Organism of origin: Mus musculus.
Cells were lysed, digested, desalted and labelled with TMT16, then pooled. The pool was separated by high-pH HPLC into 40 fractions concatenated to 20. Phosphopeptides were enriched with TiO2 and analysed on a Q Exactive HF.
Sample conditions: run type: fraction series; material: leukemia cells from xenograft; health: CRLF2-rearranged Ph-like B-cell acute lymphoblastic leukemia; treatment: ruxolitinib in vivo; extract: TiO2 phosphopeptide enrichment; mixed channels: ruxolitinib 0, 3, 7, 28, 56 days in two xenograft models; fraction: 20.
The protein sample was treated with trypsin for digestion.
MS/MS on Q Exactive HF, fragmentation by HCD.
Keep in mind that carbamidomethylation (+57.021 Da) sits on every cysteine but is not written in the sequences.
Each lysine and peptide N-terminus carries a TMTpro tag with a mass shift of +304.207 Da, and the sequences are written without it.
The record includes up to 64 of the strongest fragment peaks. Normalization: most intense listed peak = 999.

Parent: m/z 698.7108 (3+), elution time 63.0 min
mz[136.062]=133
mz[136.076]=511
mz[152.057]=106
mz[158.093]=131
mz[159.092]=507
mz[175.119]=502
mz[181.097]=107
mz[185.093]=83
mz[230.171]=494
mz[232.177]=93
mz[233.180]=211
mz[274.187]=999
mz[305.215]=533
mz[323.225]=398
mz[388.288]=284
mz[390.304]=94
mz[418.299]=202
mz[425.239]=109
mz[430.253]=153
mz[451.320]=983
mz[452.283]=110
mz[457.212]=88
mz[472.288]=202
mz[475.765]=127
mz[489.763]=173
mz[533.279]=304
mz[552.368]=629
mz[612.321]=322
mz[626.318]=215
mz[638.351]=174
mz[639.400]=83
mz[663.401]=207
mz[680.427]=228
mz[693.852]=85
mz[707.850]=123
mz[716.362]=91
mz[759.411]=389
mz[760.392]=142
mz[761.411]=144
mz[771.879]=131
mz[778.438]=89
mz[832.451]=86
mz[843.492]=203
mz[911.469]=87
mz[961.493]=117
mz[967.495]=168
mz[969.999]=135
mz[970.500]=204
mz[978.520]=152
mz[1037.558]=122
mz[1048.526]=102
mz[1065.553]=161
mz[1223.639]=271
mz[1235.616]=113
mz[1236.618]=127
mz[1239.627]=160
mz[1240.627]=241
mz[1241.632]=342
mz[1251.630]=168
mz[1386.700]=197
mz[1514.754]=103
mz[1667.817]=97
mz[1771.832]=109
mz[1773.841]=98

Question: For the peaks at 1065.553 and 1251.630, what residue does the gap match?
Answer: The residue matching the gap of 186.077 is tryptophan (W), residue mass 186.079.

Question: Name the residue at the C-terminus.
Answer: Lysine [K].

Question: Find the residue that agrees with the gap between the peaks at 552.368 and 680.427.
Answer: Difference 128.059, in line with glutamine (Q) (residue mass 128.059).

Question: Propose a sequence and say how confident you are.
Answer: SRTEAESWYQTK (0.99)

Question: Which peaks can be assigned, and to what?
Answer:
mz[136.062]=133 [?]
mz[136.076]=511 [imm(Y)]
mz[152.057]=106 [?]
mz[158.093]=131 [?]
mz[159.092]=507 [imm(W)]
mz[175.119]=502 [?]
mz[181.097]=107 [?]
mz[185.093]=83 [?]
mz[230.171]=494 [?]
mz[232.177]=93 [?]
mz[233.180]=211 [?]
mz[274.187]=999 [?]
mz[305.215]=533 [whole tag]
mz[323.225]=398 [?]
mz[388.288]=284 [?]
mz[390.304]=94 [?]
mz[418.299]=202 [?]
mz[425.239]=109 [b5++]
mz[430.253]=153 [?]
mz[451.320]=983 [y1+]
mz[452.283]=110 [?]
mz[457.212]=88 [?]
mz[472.288]=202 [?]
mz[475.765]=127 [?]
mz[489.763]=173 [b6++]
mz[533.279]=304 [b7++]
mz[552.368]=629 [y2+]
mz[612.321]=322 [?]
mz[626.318]=215 [b8++]
mz[638.351]=174 [?]
mz[639.400]=83 [?]
mz[663.401]=207 [y3-NH3+]
mz[680.427]=228 [y3+]
mz[693.852]=85 [?]
mz[707.850]=123 [b9++]
mz[716.362]=91 [?]
mz[759.411]=389 [?]
mz[760.392]=142 [?]
mz[761.411]=144 [b4-NH3+]
mz[771.879]=131 [b10++]
mz[778.438]=89 [b4+]
mz[832.451]=86 [b5-NH3+]
mz[843.492]=203 [y4+]
mz[911.469]=87 [?]
mz[961.493]=117 [b6-NH3+]
mz[967.495]=168 [?]
mz[969.999]=135 [?]
mz[970.500]=204 [?]
mz[978.520]=152 [b6+]
mz[1037.558]=122 [a7+]
mz[1048.526]=102 [b7-NH3+]
mz[1065.553]=161 [b7+]
mz[1223.639]=271 [a8+]
mz[1235.616]=113 [?]
mz[1236.618]=127 [?]
mz[1239.627]=160 [?]
mz[1240.627]=241 [?]
mz[1241.632]=342 [?]
mz[1251.630]=168 [b8+]
mz[1386.700]=197 [?]
mz[1514.754]=103 [?]
mz[1667.817]=97 [?]
mz[1771.832]=109 [?]
mz[1773.841]=98 [?]

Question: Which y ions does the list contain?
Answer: y1, y2, y3 and y4.

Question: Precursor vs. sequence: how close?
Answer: The m/z should be 698.7086 in theory, so the error is +3.2 ppm.